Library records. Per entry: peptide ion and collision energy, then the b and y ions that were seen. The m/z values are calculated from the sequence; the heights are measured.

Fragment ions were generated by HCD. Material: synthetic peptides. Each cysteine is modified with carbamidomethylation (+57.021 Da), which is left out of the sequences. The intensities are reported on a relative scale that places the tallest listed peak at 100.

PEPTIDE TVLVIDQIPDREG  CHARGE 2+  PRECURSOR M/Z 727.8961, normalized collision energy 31
201.123	75	b2
314.207	84	b3
361.183	14	y3
413.276	31	b4
476.210	4	y4
526.360	4	b5
573.263	100	y5
627.838	3	y11^2
686.347	21	y6
769.445	4	b7
814.405	34	y7
929.432	64	y8
1042.516	81	y9
1141.585	37	y10
1254.669	27	y11

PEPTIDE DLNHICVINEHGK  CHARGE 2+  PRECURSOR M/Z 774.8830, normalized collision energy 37
147.113	10	y1
204.134	54	y2
229.118	21	b2
341.193	95	y3
343.161	8	b3
470.236	21	y4
480.220	100	b4
584.279	36	y5
593.304	48	b5
603.806	19	y10^2
697.363	31	y6
753.335	51	b6
796.431	14	y7
852.403	33	b7
956.462	60	y8
965.487	20	b8
1069.546	27	y9
1079.530	13	b9
1206.605	5	y10
1208.573	13	b10

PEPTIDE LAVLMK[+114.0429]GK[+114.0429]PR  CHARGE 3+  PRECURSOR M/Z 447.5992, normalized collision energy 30
175.119	5	y1
185.128	45	b2
272.172	37	y2
284.197	21	b3
397.281	2	b4
407.238	32	y5^2
472.758	66	y6^2
514.310	10	y3
529.300	44	y7^2
571.331	100	y4
578.835	19	y8^2
614.353	12	y9^2
813.469	40	y5
944.509	32	y6
1057.594	7	y7

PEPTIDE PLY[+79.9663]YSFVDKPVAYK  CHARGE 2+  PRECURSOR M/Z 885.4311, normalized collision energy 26
147.113	18	y1
211.144	31	b2
310.176	46	y2
381.213	46	y3
454.174	100	b3
577.334	81	y5
617.237	71	b4
695.328	4	b11^2
704.269	36	b5
705.429	91	y6
730.847	16	b12^2
780.363	96	y12^2
812.378	46	b13^2
820.456	83	y7
836.905	66	y13^2
851.338	47	b6
919.525	51	y8
950.406	55	b7
1065.433	93	b8
1066.593	50	y9
1153.625	61	y10
1193.528	31	b9
1316.688	49	y11
1389.649	26	b11
1460.686	20	b12
1559.718	26	y12
1623.750	5	b13

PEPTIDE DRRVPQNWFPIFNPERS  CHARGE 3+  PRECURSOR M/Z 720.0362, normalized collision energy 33
262.151	14	y2
433.733	14	b7^2
480.251	29	y8^2
526.773	29	b8^2
600.307	57	b9^2
705.375	29	b11^2
749.358	29	y6
835.931	43	b13^2
948.979	14	b15^2
959.495	100	y8

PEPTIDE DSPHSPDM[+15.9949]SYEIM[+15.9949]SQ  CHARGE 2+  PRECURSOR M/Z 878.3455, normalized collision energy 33
147.076	56	y1
203.066	2	b2
234.108	100	y2
300.119	2	b3
381.144	49	y3
437.178	25	b4
442.166	3	b8^2
485.682	5	b9^2
494.228	8	y4
524.210	49	b5
567.214	7	b10^2
621.263	2	b6
631.735	19	b11^2
688.277	3	b12^2
736.290	13	b7
883.325	13	b8
970.357	13	b9
1133.420	11	b10
1262.463	40	b11
1375.547	10	b12
1522.583	2	b13

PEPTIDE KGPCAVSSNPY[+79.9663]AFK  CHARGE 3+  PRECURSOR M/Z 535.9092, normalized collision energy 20
147.113	8	y1
257.626	2	b5^2
307.160	11	b6^2
350.676	17	b7^2
353.154	63	y5^2
410.175	13	y6^2
451.213	14	b9^2
453.691	10	y7^2
497.208	12	y8^2
514.244	14	b5
608.248	3	y4
613.313	30	b6
700.345	18	b7
705.301	100	y5
739.313	3	y13^2
787.377	20	b8
819.344	9	y6
901.420	26	b9
906.376	3	y7
993.408	12	y8

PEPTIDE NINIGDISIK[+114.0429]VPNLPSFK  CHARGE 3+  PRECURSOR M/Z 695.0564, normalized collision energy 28
147.113	2	y1
228.134	33	b2
294.181	1	y2
342.177	15	b3
381.213	1	y3
401.727	14	y7^2
451.261	3	y8^2
478.266	22	y4
572.330	8	y9^2
591.350	3	y5
591.828	2	b10^2
627.310	2	b6
628.872	5	y10^2
672.388	7	y11^2
705.393	4	y6
728.930	3	y12^2
740.394	4	b7
786.443	3	y13^2
802.446	100	y7
803.452	32	b14^2
814.954	21	y14^2
871.496	12	y15^2
901.514	24	y8
928.517	44	y16^2
940.510	4	b9
1143.652	17	y9
1182.648	2	b10
1256.736	4	y10
1281.716	1	b11
1343.768	9	y11
1378.769	2	b12
1456.852	1	y12
1628.901	1	y14